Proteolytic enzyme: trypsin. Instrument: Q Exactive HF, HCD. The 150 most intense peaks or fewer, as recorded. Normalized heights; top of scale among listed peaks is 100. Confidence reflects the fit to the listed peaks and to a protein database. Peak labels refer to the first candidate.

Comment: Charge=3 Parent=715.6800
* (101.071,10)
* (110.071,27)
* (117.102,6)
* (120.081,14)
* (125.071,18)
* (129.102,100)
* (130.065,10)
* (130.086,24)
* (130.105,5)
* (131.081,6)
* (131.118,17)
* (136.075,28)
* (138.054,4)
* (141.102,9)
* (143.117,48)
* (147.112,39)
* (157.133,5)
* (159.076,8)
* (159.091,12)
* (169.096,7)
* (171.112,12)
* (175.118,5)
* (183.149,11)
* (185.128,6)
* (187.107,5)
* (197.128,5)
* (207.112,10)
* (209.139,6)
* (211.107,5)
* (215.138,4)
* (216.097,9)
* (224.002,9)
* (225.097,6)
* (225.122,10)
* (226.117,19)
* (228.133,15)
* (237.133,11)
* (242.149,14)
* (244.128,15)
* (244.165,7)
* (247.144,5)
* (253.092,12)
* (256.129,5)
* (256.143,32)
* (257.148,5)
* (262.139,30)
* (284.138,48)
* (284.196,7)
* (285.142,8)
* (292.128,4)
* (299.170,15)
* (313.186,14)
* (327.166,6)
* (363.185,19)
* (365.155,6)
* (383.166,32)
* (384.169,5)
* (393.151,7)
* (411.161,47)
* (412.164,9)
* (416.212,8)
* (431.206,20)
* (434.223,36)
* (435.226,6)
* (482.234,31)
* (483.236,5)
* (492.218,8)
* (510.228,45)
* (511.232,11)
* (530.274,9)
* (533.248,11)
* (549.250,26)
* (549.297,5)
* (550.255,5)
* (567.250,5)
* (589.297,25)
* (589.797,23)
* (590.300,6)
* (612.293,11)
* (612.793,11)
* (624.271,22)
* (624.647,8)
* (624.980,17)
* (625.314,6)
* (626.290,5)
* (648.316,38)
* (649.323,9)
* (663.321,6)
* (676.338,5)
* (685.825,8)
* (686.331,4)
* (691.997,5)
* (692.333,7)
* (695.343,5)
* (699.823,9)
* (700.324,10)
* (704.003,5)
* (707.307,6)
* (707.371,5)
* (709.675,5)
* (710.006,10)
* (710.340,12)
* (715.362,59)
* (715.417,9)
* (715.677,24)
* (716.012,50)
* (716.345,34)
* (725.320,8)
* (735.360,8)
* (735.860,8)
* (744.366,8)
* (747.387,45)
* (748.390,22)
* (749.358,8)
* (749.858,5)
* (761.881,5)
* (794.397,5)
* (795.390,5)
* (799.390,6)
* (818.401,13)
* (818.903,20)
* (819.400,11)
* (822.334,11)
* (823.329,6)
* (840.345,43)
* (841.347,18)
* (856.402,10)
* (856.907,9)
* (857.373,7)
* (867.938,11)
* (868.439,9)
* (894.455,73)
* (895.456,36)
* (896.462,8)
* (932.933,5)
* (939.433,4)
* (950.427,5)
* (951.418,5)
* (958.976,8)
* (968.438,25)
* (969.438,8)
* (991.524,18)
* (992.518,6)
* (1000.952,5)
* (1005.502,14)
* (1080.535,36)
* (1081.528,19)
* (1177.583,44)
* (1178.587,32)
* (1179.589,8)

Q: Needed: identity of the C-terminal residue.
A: Lysine, K.

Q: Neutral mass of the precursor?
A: Mass (neutral) 2144.018 Da, computed as (m/z − 1.00728) × 3.

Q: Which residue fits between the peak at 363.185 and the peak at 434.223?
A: Taking the difference yields 71.038, in agreement with alanine (A), residue mass 71.037.

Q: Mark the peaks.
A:
147.112  y1 +K
262.139  y2 +D
363.185  y3 +T
434.223  y4 +A
549.250  y5 +D
648.316  y6 +V
747.387  y7 +V
894.455  y8 +F
1080.535  y9 +W
1177.583  y10 +P
589.297  y10^2+
818.401  y14^2+
867.938  y15^2+ +V
624.647  y16^3+ +H
691.997  y18^3+ +SD
159.076  b2 +AS
411.161  b4 +DH
510.228  b5 +V
624.271  b6 +N
725.320  b7 +T
840.345  b8 +D
968.438  b9 +K
533.248  b10^2+ +P
626.290  b11^2+ +W
699.823  b12^2+ +F
749.358  b13^2+ +V
856.402  b15^2+ +VD
129.102  y1-H2O
130.086  y1-NH3
244.128  y2-H2O
416.212  y4-H2O
393.151  b4-H2O
492.218  b5-H2O
707.307  b7-H2O
822.334  b8-H2O
950.427  b9-H2O
951.418  b9-NH3
131.081  a2
383.166  a4
482.234  a5
709.675  p-H2O^3+
710.006  p-NH3^3+
715.677  p^3+
209.139  int(HV-CO)
216.097  int(NT)
225.097  int(DH-CO)
237.133  int(HV)
247.144  int(FV)
253.092  int(DH)
256.143  int(PW-CO)
284.138  int(PW)
431.206  int(PWF)
530.274  int(PWFV)
744.366  int(PWFVVD)
110.071  H immonium
120.081  F immonium
159.091  W immonium
130.105  y1-H2O M+1
257.148  int(PW-CO) M+1
285.142  int(PW) M+1
384.169  a4 M+1
412.164  b4 M+1
435.226  y4 M+1
483.236  a5 M+1
511.232  b5 M+1
550.255  y5 M+1
589.797  y10^2+ M+1
590.300  y10^2+ M+2
624.980  y16^3+ M+1
625.314  y16^3+ M+2
649.323  y6 M+1
692.333  y18^3+ M+1
700.324  b12^2+ M+1
710.340  p-NH3^3+ M+1
716.012  p^3+ M+1
716.345  p^3+ M+2
748.390  y7 M+1
749.858  b13^2+ M+1
818.903  y14^2+ M+1
819.400  y14^2+ M+2
841.347  b8 M+1
856.907  b15^2+ M+1
868.439  y15^2+ M+1
895.456  y8 M+1
896.462  y8 M+2
969.438  b9 M+1
1178.587  y10 M+1
1179.589  y10 M+2

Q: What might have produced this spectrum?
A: ASDHVNTDKPWFVVDATDK (confidence 99%)